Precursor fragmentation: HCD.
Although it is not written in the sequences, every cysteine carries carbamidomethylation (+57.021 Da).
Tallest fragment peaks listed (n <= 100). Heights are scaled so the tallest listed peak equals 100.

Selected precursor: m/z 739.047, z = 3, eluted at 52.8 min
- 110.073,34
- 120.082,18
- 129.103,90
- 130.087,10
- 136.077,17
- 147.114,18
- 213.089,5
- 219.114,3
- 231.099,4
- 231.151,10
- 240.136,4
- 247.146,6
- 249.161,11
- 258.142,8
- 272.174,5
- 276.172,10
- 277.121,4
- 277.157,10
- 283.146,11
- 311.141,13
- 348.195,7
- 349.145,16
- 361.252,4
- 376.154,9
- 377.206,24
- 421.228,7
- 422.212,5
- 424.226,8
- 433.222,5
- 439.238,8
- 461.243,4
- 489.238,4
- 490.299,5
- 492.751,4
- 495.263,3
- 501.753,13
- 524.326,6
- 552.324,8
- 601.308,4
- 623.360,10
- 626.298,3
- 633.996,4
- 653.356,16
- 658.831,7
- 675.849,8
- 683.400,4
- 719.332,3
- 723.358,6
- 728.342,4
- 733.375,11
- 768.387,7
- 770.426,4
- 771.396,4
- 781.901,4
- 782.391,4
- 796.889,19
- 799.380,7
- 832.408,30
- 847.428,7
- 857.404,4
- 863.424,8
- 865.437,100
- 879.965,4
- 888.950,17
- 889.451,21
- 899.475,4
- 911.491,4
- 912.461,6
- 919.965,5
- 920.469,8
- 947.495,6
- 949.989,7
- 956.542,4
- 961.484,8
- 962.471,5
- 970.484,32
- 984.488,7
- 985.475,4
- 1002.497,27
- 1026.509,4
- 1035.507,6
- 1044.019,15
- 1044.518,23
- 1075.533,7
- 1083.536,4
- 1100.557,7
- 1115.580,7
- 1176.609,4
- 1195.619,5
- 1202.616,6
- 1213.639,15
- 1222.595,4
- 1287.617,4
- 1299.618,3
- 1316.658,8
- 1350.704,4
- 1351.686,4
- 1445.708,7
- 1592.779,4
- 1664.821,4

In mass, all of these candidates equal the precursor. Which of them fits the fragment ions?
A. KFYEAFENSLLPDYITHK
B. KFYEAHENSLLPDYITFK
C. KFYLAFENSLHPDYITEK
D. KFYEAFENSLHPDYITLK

C; KFYLAFENSLHPDYITEK. The matched b and y ions number 6 for A, 7 for B, 33 for C and 6 for D.

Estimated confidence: confident
Annotated peaks: y1+ at 147.114; y3+ at 377.206; y5+ at 653.356; y6+ at 768.387; y7+ at 865.437; y7++ at 433.222; y8+ at 1002.497; y8++ at 501.753; y9+ at 1115.580; y10+ at 1202.616; y11+ at 1316.658; y11++ at 658.831; y12+ at 1445.708; y12++ at 723.358; y13+ at 1592.779; y13++ at 796.889; y14++ at 832.408; y15++ at 888.950; y17++ at 1044.019; b2+ at 276.172; b3+ at 439.238; b4+ at 552.324; b5+ at 623.360; b6+ at 770.426; b7+ at 899.475; b9+ at 1100.557; b10+ at 1213.639; b11+ at 1350.704; b11++ at 675.849; b13++ at 781.901; b14++ at 863.424; b15++ at 919.965; b16++ at 970.484; y1-H2O+ at 129.103; y1-NH3+ at 130.087; y7-H2O+ at 847.428; y8-H2O+ at 984.488; y8-NH3+ at 985.475; y8-H2O++ at 492.751; y17-NH3++ at 1035.507; b3-H2O+ at 421.228; b3-NH3+ at 422.212; b10-H2O+ at 1195.619; b16-H2O++ at 961.484; b17-NH3++ at 1026.509; a4+ at 524.326; p-NH3+++ at 733.375; internal PD at 213.089; internal AF at 219.114; internal TE at 231.099; internal YL-CO at 249.161; internal FE at 277.121; internal YL at 277.157; internal FY-CO at 283.146; internal FY at 311.141; internal YLA at 348.195; internal PDY at 376.154; internal FYL at 424.226; internal LAFE at 461.243; internal PDYI at 489.238; internal FYLA at 495.263; internal PDYITE at 719.332; imm. H at 110.073; imm. F at 120.082; imm. Y at 136.077; y15++ isotope at 889.451; b15++ isotope at 920.469; y17++ isotope at 1044.518